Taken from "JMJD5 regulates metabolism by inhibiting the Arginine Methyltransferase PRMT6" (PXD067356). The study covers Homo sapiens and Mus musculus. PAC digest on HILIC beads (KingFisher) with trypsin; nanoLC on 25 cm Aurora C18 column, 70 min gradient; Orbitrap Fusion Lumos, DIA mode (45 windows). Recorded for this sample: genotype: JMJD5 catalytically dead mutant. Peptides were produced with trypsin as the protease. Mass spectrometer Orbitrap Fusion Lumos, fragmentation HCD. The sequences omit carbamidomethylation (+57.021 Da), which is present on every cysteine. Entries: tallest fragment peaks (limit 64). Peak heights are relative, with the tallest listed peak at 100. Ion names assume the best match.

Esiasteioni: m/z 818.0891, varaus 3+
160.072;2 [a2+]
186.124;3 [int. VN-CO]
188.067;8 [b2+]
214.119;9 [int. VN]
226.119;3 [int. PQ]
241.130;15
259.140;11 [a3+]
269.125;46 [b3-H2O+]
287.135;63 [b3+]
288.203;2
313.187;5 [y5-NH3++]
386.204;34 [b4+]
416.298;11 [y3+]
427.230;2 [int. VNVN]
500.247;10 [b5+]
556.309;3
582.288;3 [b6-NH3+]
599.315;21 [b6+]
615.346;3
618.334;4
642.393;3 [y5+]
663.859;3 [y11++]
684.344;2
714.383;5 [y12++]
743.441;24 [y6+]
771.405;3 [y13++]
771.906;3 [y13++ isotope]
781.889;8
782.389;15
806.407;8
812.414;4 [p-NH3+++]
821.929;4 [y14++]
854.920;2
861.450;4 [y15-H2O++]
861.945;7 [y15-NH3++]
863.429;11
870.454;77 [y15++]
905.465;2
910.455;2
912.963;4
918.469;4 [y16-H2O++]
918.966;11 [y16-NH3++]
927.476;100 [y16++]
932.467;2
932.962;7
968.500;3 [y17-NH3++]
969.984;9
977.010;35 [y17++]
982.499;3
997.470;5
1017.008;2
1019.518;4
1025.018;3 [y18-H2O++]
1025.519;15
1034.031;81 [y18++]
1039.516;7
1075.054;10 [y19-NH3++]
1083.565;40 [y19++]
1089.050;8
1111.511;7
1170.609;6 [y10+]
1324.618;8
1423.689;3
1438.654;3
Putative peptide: (+43.01)-GSVVNVNPTNTRPQSDTPEIRK [80%]